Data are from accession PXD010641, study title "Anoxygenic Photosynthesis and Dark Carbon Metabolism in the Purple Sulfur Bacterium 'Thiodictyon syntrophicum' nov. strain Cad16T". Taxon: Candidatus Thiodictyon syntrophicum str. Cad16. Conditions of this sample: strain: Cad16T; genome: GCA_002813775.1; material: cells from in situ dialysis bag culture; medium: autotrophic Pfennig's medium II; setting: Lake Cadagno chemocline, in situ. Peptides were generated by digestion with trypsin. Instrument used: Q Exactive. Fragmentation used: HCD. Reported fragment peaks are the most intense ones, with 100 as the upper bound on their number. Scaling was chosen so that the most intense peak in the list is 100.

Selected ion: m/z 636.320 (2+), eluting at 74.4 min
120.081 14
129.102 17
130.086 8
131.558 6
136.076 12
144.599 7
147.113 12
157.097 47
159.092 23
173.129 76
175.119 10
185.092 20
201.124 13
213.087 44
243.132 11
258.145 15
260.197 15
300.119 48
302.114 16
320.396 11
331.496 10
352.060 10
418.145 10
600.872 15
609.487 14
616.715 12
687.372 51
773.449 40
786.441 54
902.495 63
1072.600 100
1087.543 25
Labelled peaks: [(129.102, "y1-H2O+"), (130.086, "y1-NH3+"), (136.076, "Y immonium"), (147.113, "y1+"), (157.097, "a2+"), (159.092, "W immonium"), (185.092, "b2+"), (260.197, "y2+"), (300.119, "b3+"), (687.372, "y5+"), (786.441, "y6+"), (1087.543, "y8+")]
Match: SPDWVYTYLK
Assignment confidence: firm, 99%
Modifications: none | Chemical formula: C62H86N12O17 | Theoretical neutral mass: 1270.6234 Da | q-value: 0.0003 | Organism: Candidatus Thiodictyon | Observed mass: 1270.625 Da
Likely co-fragmented peptide: TVGIEISDLGIR, charge 2, m/z 636.86; its peaks: y1+ 175.119, b2+ 201.124, b3+ 258.145, y7+ 773.449, y8+ 902.495, y10+ 1072.600